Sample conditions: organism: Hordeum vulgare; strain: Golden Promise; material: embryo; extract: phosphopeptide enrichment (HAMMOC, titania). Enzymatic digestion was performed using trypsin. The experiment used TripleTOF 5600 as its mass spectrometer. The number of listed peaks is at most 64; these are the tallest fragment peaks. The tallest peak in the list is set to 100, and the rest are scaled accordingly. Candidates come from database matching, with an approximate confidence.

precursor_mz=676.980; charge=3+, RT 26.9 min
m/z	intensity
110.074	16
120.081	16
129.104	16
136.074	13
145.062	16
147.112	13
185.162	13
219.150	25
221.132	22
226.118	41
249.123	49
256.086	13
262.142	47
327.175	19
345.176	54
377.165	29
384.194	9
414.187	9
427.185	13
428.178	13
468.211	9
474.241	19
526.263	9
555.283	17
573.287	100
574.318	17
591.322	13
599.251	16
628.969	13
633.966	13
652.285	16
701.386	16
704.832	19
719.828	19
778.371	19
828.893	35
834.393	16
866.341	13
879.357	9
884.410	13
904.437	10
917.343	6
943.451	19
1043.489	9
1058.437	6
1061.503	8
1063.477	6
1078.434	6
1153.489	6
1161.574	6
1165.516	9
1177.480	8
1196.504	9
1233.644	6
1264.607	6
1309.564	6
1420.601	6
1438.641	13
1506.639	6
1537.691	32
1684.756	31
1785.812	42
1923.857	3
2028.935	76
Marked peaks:
147.112,y1+ +K
262.142,y2+ +D
377.165,y3+ +D
573.287,y5+ +PV
701.386,y6+ +K
1438.641,y10+
1537.691,y11+ +V
1684.756,y12+ +F
1785.812,y13+ +T
628.969,y14+++ +V
145.062,b2+ +GS
345.176,b4+ +VT
591.322,b6+ +FV
884.410,b14++
129.104,y1-H2O+
555.283,y5-H2O+
1420.601,y10-H2O+
226.118,b3-H2O+
474.241,b5-H2O+
719.828,b11-H2O++
2028.935,precursor+
249.123,int. TF
427.185,int. PVDD
120.081,immonium F
What it could be:
#1 GSVTFVIDC[Glutathione]TKPVDDK | 0.85
Mods: glutathionylation on C9 | Elemental formula: C85H137N21O32S2 | Theoretical neutral mass: 2027.9180 Da | Bond coverage: 10 of 15 | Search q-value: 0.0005 | Measured neutral mass: 2027.918 Da